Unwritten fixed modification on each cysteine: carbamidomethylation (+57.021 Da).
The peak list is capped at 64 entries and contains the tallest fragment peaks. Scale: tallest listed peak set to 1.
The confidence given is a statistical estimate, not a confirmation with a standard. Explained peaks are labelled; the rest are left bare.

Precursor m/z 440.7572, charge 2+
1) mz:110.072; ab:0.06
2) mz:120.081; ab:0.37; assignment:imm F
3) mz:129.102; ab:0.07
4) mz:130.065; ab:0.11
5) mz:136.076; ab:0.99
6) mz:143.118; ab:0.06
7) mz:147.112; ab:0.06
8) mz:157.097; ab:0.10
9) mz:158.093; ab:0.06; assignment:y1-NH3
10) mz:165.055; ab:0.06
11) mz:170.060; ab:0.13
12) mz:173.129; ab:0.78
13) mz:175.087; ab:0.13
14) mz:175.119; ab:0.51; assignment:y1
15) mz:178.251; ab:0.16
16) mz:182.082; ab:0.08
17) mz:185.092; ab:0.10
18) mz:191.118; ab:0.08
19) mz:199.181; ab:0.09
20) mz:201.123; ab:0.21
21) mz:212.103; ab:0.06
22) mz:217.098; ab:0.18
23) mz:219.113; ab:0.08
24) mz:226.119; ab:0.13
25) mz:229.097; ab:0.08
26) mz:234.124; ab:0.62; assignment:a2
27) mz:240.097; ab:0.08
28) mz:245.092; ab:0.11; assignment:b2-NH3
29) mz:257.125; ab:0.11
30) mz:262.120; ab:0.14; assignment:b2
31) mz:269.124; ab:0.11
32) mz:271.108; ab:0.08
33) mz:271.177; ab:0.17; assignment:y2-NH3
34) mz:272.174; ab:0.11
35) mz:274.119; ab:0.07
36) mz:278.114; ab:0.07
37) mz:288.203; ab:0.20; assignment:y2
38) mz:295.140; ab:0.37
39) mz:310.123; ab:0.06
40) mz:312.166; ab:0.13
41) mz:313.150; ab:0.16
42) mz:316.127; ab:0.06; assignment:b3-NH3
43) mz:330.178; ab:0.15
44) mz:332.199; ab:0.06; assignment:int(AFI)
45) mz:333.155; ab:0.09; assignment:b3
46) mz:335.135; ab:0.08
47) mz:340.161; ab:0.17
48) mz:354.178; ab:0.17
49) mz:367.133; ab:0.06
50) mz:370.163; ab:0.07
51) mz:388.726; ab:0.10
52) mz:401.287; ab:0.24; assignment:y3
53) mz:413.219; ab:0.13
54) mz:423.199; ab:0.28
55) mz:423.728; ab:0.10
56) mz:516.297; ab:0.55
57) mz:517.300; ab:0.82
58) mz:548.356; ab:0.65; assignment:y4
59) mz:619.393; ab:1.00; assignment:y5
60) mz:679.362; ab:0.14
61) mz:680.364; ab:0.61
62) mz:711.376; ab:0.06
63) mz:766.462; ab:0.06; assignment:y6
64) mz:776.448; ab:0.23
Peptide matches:
1. NFAFIIR (confident)
Precursor error: +3.6 ppm; Share of listed intensity explained: 33%; Cleavages seen: 6 of 6; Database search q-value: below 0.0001; Protein: LSU ribosomal protein L7AE (Moth_1049, Q2RJM6); Residues: 88-94; Protein's organism: Moorella thermoacetica; Observed mass: 879.500 Da; Stretches of unproven order: none

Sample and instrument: The sample comes from Moorella thermoacetica ATCC 39073. Sample conditions: strain: ATCC 39073. The peptides result from digestion with trypsin. Spectra were acquired by HCD fragmentation; the instrument was Orbitrap Fusion Lumos.